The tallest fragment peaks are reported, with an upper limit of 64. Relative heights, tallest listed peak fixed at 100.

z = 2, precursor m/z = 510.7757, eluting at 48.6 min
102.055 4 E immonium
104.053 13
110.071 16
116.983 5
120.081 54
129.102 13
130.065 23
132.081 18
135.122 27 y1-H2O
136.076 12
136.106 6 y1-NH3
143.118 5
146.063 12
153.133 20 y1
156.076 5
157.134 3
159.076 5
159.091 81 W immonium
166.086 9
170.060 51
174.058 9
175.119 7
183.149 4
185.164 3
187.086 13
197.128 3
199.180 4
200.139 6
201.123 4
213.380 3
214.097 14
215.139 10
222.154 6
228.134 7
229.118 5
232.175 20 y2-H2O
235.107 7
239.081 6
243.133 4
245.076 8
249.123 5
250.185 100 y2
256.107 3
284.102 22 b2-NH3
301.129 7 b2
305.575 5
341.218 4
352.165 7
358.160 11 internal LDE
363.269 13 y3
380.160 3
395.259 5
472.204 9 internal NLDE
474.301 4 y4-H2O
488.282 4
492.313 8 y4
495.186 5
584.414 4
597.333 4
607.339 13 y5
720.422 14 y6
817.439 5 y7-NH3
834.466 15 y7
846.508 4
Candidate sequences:
1. WNLDELPK[+6.0201], probability 0.99
Mods: a heavy SILAC label on K8
Monoisotopic mass: 1019.5383 Da
Precursor error: -1.4 ppm
Matched intensity: 48%
Cleavages seen: 7 of 7
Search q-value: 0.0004
Neutral mass: 1019.537 Da
Order taken from the database: none

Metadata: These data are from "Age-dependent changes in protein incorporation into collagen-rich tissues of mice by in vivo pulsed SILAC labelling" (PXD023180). The sample was taken from Mus musculus. The sample: treatment: pulsed SILAC heavy lysine diet. For digestion, trypsin was used. Fragment ions were generated by HCD.